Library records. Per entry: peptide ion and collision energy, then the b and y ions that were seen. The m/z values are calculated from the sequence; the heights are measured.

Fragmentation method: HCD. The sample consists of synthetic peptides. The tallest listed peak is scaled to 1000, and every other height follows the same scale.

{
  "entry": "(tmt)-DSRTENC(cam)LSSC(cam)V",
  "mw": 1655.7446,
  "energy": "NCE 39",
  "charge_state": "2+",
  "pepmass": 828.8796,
  "mzs": [118.0863,278.1169,345.1971,365.1489,432.2292,452.1810,466.7354,546.7507,588.3303,603.2927,646.8088,689.3780,690.3248,770.3401,818.4205,932.4635,1092.4941,1205.5782,1292.6102,1312.5620,1379.6422],
  "intensities": [50,840,1000,80,140,20,380,750,40,260,310,20,100,50,90,90,60,30,20,230,10],
  "ann": ["y1","y2","b1","y3","b2","y4","b6(2+)","b7(2+)","b3","b8(2+)","b9(2+)","b4","b10(2+)","b11(2+)","b5","b6","b7","b8","b9","y11","b10"]
}

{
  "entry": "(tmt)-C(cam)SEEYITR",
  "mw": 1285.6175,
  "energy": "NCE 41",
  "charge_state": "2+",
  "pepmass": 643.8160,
  "mzs": [175.1190,276.1666,389.2507,390.2009,477.2329,552.3140,606.2755,681.3566,735.3181,810.3992,897.4312,898.3814,1011.4655],
  "intensities": [680,120,70,190,100,250,330,160,1000,40,170,540,100],
  "ann": ["y1","y2","y3","b1","b2","y4","b3","y5","b4","y6","y7","b5","b6"]
}

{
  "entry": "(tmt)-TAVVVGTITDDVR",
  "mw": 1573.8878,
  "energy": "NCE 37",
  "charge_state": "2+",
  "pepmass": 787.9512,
  "mzs": [175.1190,274.1874,331.2179,389.2143,402.2550,501.3234,504.2412,600.3918,605.2889,699.4603,718.3730,756.4817,819.4207,857.5294,876.4421,970.6135,975.5106,1074.5790,1173.6473,1186.6881,1244.6844,1301.7150],
  "intensities": [200,1000,150,160,260,350,10,310,20,150,10,70,20,80,90,20,80,90,50,20,60,80],
  "ann": ["y1","y2","b1","y3","b2","b3","y4","b4","y5","b5","y6","b6","y7","b7","y8","b8","y9","y10","y11","b10","y12","b11"]
}

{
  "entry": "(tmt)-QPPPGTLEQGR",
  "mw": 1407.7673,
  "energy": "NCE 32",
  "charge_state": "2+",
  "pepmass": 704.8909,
  "mzs": [175.1190,358.2288,360.1990,429.2274,455.2816,477.7538,526.2802,760.3948,807.4562,857.4476,920.5403,954.5003,1049.5829,1051.5531,1234.6630],
  "intensities": [30,900,70,40,50,150,320,10,20,80,20,100,40,1000,10],
  "ann": ["y1","b1","y3","y8(2+)","b2","y9(2+)","y10(2+)","y7","b6","y8","b7","y9","b8","y10","b10"]
}

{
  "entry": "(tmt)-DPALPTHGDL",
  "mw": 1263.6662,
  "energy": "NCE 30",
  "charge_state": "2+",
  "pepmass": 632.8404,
  "mzs": [132.1019,345.1971,441.2092,481.2689,509.7796,513.2870,542.2569,567.2931,626.3711,639.3097,723.4238,752.3937,824.4716,920.4836,961.5305],
  "intensities": [20,450,370,280,310,260,40,720,1000,400,40,30,420,90,10],
  "ann": ["y1","b1","y4","b7(2+)","b8(2+)","b3","y5","b9(2+)","b4","y6","b5","y7","b6","y9","b7"]
}

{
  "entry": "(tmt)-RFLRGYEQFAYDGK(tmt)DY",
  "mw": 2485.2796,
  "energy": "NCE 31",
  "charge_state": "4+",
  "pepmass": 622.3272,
  "mzs": [182.0812,297.1081,356.1974,384.5556,386.2713,401.7661,413.7108,427.2418,476.2646,495.2425,499.9437,511.8085,554.2981,576.3298,592.6404,611.6476,640.3591,654.3660,711.3875,713.8933,730.7335,749.4119,769.0759,826.4144,830.9435,888.4570,916.9677,989.4777,1060.5149],
  "intensities": [250,230,10,170,30,30,40,770,760,70,920,10,80,250,530,40,840,140,600,730,330,1000,370,590,100,100,10,250,40],
  "ann": ["y1","y2","y4(2+)","b7(3+)","b1","b4(2+)","y5(2+)","b8(3+)","b9(3+)","y6(2+)","b10(3+)","b6(2+)","b11(3+)","b7(2+)","b12(3+)","b13(3+)","b8(2+)","y3","y4","b9(2+)","b14(3+)","b10(2+)","b15(3+)","y5","b11(2+)","b12(2+)","b13(2+)","y6","y7"]
}

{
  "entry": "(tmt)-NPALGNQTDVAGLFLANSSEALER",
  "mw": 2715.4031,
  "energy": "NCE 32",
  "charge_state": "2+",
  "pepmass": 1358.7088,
  "mzs": [175.1190,304.1616,344.2131,417.2456,441.2659,488.2827,512.3030,617.3253,625.3871,682.4086,704.3574,791.3893,796.4515,905.4323,924.5101,976.4694,1025.5577,1089.5535,1140.5847,1187.1058,1236.6219,1239.6531,1310.6902,1367.7117,1406.7274,1477.7645,1480.7958,1576.8330,1627.8641,1691.8599,1740.9482,1792.9076],
  "intensities": [230,50,1000,50,100,210,410,40,530,130,50,130,170,160,140,220,70,130,340,280,180,120,110,40,170,130,50,170,30,40,20,30],
  "ann": ["y1","y2","b1","y3","b2","y4","b3","y5","b4","b5","y6","y7","b6","y8","b7","y9","b8","y10","b9","y23(2+)","y11","b10","b11","b12","y13","y14","b13","y15","b14","y16","b15","y17"]
}

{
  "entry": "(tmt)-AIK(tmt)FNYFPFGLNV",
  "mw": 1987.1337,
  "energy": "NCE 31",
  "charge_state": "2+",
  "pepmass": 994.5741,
  "mzs": [232.1292,301.2073,402.2347,414.2914,598.3656,646.3559,671.8998,720.4262,771.5493,793.4243,793.9604,822.4711,879.0132,918.6177,936.0346,1032.6606,1195.7240,1342.7924],
  "intensities": [80,70,20,50,330,370,1000,120,60,90,340,700,350,40,270,70,140,210],
  "ann": ["y2","b1","y4","b2","b6(2+)","y6","b7(2+)","b8(2+)","b3","y7","b9(2+)","b10(2+)","b11(2+)","b4","b12(2+)","b5","b6","b7"]
}

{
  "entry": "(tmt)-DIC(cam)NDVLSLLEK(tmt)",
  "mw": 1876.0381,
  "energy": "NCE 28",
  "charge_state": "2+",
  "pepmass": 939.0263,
  "mzs": [345.1971,376.2757,458.2812,505.3183,618.3119,618.4024,731.4865,732.3548,818.5185,847.3817,946.4501,1030.6710,1059.5342,1259.6503,1372.7344,1419.7715,1501.7770],
  "intensities": [540,940,400,390,130,400,220,110,480,1000,390,670,370,120,130,170,90],
  "ann": ["b1","y1","b2","y2","b3","y3","y4","b4","y5","b5","b6","y7","b7","b9","b10","y10","b11"]
}

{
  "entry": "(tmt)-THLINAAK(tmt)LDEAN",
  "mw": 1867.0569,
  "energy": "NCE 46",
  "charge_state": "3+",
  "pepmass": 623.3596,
  "mzs": [133.0608,204.0979,234.6420,291.1841,331.2179,347.7261,404.7476,468.2768,581.3608,694.4449,808.4879,879.5250],
  "intensities": [110,30,130,110,220,30,80,1000,290,30,20,10],
  "ann": ["y1","y2","b2(2+)","b3(2+)","b1","b4(2+)","b5(2+)","b2","b3","b4","b5","b6"]
}

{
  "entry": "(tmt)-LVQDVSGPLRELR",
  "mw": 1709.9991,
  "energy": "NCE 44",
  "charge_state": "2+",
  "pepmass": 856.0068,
  "mzs": [175.1190,288.2030,343.2543,417.2456,442.3227,513.8063,570.3813,573.3467,647.8876,685.4082,712.4089,768.9510,783.4835,784.4766,840.5050,871.5087,927.5370,928.5301,1026.6055,1138.6670,1141.6324,1536.8947],
  "intensities": [390,340,1000,100,360,70,160,20,40,600,40,10,20,100,20,110,20,120,60,20,10,20],
  "ann": ["y1","y2","b1","y3","b2","y9(2+)","b3","y4","b10(2+)","b4","b11(2+)","b12(2+)","y6","b5","y7","b6","y8","b7","y9","b9","y10","b12"]
}

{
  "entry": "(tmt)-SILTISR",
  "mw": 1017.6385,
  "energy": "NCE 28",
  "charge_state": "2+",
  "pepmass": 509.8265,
  "mzs": [175.1190,262.1510,317.2022,375.2350,430.2863,476.2827,543.3704,589.3668,644.4180,702.4509,757.5021,844.5341],
  "intensities": [1000,60,220,40,230,90,270,150,540,170,350,350],
  "ann": ["y1","y2","b1","y3","b2","y4","b3","y5","b4","y6","b5","b6"]
}

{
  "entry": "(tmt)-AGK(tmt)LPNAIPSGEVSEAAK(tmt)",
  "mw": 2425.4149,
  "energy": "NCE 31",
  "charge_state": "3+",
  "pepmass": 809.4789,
  "mzs": [376.2757,414.7890,447.3128,518.3500,520.3369,555.8554,602.3246,612.3975,647.3926,658.8666,660.9238,704.4398,715.4867,732.9506,734.4246,797.4719,828.5707,833.4930,847.0061,890.5221,955.0434,962.5356,990.5620,1019.5571,1026.0804,1039.6664,1063.6147,1106.5891,1110.7035,1203.6418,1223.7876,1316.7260,1598.8588],
  "intensities": [60,60,60,90,70,470,190,1000,50,10,10,40,20,20,170,100,50,70,70,30,40,20,30,50,10,10,10,40,60,640,170,20,20],
  "ann": ["y1","b4(2+)","y2","y3","b6(2+)","b7(2+)","y10(2+)","b8(2+)","y4","y11(2+)","b9(2+)","b10(2+)","b3","b11(2+)","y5","b12(2+)","b4","y6","b13(2+)","b14(2+)","b15(2+)","y7","b16(2+)","y8","b17(2+)","b6","y17(2+)","y9","b7","y10","b8","y11","y14"]
}

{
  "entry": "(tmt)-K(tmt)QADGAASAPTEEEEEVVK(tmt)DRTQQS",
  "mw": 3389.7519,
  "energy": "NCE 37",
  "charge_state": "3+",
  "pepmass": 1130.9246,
  "mzs": [451.2790,515.3083,546.3040,550.8268,587.4281,594.3429,619.3158,629.8615,645.3724,715.4867,734.3428,774.4150,786.5238,838.9363,857.9542,901.5507,922.4755,1029.6094,1067.0291,1091.6007,1100.6465,1102.5476,1187.6785,1190.6691,1245.6115,1258.7156,1386.7290,1547.8226],
  "intensities": [488,209,93,349,512,721,698,512,209,140,140,186,163,140,93,1000,233,163,512,209,163,256,209,186,209,326,116,140],
  "ann": ["b4(2+)","b6(2+)","y7(2+)","b7(2+)","b1","b8(2+)","y5","b9(2+)","y9(2+)","b2","y6","y11(2+)","b3","y12(2+)","b13(2+)","b4","b14(2+)","b6","y16(2+)","y7","b7","y17(2+)","b8","y8","y21(2+)","b9","b20(2+)","y11"]
}